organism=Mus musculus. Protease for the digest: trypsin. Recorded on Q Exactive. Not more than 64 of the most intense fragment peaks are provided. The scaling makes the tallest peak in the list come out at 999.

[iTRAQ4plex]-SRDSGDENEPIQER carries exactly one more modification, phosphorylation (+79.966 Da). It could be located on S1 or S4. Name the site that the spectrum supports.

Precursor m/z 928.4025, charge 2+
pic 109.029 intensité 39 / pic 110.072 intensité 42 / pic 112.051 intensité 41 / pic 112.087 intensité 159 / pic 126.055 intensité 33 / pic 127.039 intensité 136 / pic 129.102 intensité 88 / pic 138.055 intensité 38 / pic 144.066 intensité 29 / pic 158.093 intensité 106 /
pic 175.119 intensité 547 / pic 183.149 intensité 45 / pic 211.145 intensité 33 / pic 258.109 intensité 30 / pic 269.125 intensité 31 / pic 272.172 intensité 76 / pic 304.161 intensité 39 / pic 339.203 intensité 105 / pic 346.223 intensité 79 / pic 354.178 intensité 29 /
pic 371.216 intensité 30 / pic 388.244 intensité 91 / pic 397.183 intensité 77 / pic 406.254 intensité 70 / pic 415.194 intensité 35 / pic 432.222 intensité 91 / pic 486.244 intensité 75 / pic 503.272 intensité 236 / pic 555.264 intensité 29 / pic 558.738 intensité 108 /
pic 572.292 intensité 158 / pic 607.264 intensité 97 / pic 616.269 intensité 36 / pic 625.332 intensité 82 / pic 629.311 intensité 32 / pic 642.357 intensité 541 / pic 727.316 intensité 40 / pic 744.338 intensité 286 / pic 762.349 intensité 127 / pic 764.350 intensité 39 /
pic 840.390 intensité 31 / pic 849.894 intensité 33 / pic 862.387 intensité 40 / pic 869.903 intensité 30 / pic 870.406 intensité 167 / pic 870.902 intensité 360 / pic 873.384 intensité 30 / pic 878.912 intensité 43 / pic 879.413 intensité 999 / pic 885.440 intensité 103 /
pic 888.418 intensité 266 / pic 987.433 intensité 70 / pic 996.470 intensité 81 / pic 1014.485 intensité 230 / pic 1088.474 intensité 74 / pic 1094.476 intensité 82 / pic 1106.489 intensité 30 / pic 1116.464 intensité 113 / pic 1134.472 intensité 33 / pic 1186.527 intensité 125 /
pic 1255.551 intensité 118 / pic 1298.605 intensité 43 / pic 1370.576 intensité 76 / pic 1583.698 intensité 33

The position is S4, as in [iTRAQ4plex]-SRDS[Phospho]GDENEPIQER. S4 accounts for b2 at 388.244 and b3 at 503.272, which S1 cannot do.

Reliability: 99%
Assigned peaks: 175.119: y1, 304.161: y2, 432.222: y3, 642.357: y5, 885.440: y7, 1014.485: y8, 1186.527: y10, 388.244: b2, 503.272: b3, 158.093: y1-NH3, 415.194: y3-NH3, 625.332: y5-NH3, 996.470: y8-H2O, 1255.551: y11-H3PO4, 1370.576: y12-H3PO4, 371.216: b2-NH3, 486.244: b3-NH3, 572.292: b4-H3PO4, 629.311: b5-H3PO4, 744.338: b6-H3PO4, 873.384: b7-H3PO4, 987.433: b8-H3PO4, 1116.464: b9-H3PO4, 558.738: b9-H3PO4(2+), 607.264: b10-H3PO4(2+), 1583.698: b13-H3PO4, 879.413: prec-H3PO4(2+), 183.149: internal PI-CO, 211.145: internal PI, 258.109: internal QE, 339.203: internal PIQ, 112.087: Imm-R-NH3